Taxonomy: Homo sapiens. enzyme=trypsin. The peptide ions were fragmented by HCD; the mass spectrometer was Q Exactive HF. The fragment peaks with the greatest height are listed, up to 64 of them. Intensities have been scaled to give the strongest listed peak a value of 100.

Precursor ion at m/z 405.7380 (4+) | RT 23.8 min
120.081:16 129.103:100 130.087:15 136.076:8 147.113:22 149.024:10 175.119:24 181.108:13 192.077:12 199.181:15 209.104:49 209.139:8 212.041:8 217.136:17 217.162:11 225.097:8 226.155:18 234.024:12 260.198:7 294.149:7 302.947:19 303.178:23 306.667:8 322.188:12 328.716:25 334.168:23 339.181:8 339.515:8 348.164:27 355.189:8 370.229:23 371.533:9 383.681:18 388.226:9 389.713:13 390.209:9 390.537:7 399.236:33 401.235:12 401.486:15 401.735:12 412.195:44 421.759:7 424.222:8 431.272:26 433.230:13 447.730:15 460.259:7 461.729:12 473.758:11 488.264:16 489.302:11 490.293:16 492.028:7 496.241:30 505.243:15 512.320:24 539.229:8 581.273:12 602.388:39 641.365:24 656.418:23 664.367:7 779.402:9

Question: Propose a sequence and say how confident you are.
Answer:
* RLEIEHSVPKKQR - 99%

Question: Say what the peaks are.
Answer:
175.119 y1
303.178 y2
431.272 y3
656.418 y5
328.716 y5(2+)
421.759 y7(2+)
490.293 y8(2+)
399.236 b3
512.320 b4
641.365 b5
389.713 b6(2+)
433.230 b7(2+)
424.222 b7-18(2+)
473.758 b8-18(2+)
401.235 parent-18(4+)
401.486 parent-17(4+)
401.735 parent-17(4+) M+1

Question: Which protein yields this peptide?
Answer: Insulin-like growth factor 2 mRNA-binding protein 1 (IGF2BP1, Q9NZI8), residues 67 to 79.

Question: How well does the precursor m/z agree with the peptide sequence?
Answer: The m/z calculates to 405.7390, so the error is -2.4 ppm.